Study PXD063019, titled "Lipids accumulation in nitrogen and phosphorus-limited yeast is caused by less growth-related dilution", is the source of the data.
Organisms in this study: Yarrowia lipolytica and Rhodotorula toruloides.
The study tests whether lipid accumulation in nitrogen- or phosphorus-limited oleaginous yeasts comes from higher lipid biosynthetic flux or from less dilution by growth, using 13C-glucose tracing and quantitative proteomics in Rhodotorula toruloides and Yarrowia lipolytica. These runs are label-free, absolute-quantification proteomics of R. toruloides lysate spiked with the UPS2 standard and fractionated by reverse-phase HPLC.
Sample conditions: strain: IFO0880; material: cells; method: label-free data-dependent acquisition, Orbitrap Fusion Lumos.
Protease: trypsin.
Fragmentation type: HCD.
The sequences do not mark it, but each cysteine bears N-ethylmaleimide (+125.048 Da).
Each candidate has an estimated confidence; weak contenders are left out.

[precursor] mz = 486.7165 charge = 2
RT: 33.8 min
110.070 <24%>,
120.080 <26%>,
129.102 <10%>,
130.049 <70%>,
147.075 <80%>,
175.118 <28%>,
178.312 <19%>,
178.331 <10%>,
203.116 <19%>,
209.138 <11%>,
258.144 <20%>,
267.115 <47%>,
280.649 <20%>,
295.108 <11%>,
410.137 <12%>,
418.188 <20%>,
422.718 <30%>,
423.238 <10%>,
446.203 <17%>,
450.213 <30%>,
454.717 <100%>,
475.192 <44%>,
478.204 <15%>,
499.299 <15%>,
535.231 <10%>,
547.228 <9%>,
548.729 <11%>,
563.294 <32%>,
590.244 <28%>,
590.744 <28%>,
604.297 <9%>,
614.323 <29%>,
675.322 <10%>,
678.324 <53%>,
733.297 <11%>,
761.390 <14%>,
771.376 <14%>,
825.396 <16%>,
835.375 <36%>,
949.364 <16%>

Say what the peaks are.
175.12 (y1 +R), 450.21 (y3 +M(ox)Q), 563.29 (y4 +I), 678.32 (y5 +D), 825.40 (y6 +F), 295.11 (b2 +M(ox)F), 410.14 (b3 +D), 499.30 (y4-CH4SO), 614.32 (y5-CH4SO), 761.39 (y6-CH4SO), 267.12 (a2), 454.72 (p-CH4SO^2), 478.20 (p-NH3^2), 120.08 (imm. F)

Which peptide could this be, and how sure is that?
M(ox)FDIM(ox)QR (near certain)

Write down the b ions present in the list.
b2 and b3.

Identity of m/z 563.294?
For m/z 563.294, the assignment is y4: the last 4 residues (IMQR), charge 1+.

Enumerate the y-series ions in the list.
y1, y3, y4, y5 and y6.

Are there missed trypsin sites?
None were missed.